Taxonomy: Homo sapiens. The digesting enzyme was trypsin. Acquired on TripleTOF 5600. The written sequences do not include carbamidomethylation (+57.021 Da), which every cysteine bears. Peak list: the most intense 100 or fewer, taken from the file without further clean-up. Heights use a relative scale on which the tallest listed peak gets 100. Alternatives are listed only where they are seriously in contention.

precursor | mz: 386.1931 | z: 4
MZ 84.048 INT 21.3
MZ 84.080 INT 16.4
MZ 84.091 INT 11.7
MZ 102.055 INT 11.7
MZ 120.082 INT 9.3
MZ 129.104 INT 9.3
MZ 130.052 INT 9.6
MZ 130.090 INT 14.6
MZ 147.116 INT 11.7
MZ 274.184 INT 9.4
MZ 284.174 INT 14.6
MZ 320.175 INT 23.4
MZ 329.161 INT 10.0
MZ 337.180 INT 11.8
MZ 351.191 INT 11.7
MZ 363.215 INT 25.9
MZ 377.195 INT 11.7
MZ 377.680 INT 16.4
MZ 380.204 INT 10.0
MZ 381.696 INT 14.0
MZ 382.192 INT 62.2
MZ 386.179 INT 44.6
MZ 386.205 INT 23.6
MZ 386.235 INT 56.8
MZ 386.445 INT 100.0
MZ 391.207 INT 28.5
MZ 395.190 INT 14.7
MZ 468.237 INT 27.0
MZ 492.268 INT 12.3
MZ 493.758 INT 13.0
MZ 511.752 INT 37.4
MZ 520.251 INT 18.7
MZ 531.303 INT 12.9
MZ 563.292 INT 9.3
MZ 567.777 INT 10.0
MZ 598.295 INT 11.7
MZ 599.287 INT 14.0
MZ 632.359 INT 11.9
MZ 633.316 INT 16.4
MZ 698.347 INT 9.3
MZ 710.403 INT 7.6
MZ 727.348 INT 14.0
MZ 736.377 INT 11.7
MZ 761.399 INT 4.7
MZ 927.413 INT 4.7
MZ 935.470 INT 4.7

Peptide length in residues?
Its length is 13 residues.

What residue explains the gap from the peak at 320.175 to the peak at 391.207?
The distance between the peaks is 71.032, which fits the residue mass of alanine (A), 71.037.

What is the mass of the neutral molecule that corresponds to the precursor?
(m/z − 1.00728) × 4 = 1540.743 Da.

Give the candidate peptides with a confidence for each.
{"RYAESSSKLEEDK": 0.99}

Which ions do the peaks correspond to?
633.316 = y5; 761.399 = y6; 935.470 = y8; 468.237 = y8++; 511.752 = y9++; 320.175 = b2; 391.207 = b3; 520.251 = b4; 567.777 = b10-NH3++; 363.215 = a3; 381.696 = precursor-H2O++++; 84.080 = Imm-K-NH3; 102.055 = Imm-E